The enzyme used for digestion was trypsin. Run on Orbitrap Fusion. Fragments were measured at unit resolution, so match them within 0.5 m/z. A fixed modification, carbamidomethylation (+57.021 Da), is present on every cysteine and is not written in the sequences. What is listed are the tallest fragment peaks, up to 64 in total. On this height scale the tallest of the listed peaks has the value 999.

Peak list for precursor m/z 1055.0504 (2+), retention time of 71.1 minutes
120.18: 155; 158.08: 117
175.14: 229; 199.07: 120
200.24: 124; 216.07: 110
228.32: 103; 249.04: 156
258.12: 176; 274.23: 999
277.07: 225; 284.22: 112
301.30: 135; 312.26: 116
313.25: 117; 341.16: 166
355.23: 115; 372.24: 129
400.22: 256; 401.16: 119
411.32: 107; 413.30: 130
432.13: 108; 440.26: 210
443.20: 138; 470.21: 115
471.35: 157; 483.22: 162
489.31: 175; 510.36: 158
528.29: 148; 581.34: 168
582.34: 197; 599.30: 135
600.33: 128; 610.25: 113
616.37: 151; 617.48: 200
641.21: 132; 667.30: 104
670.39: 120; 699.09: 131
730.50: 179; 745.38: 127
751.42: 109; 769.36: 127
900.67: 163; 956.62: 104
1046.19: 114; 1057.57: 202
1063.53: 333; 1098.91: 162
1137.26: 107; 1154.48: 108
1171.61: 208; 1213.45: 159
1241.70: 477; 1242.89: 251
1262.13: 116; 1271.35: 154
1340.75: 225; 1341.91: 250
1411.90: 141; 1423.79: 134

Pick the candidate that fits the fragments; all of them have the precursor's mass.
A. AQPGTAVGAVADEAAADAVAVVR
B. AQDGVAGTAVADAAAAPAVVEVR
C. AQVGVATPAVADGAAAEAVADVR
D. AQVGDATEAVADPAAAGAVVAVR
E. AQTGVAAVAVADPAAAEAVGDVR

Select E (AQTGVAAVAVADPAAAEAVGDVR). Match counts for b and y ions: 3 for A, 8 for B, 4 for C, 4 for D and 13 for E.

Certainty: high
Identified fragments: 158.08 [y1-NH3], 175.14 [y1], 200.24 [b2], 274.23 [y2], 284.22 [b3-NH3], 301.30 [b3], 341.16 [b4-NH3], 372.24 [y3-NH3], 440.26 [b5-NH3], 510.36 [b6-H2O], 528.29 [b6], 581.34 [b7-H2O], 582.34 [b7-NH3], 599.30 [b7], 616.37 [y6], 670.39 [a8], 745.38 [y7], 751.42 [b9-H2O], 769.36 [b9], 1046.19 [parent-H2O++], 1241.70 [y13], 1242.89 [y13 isotope], 1340.75 [y14], 1411.90 [y15]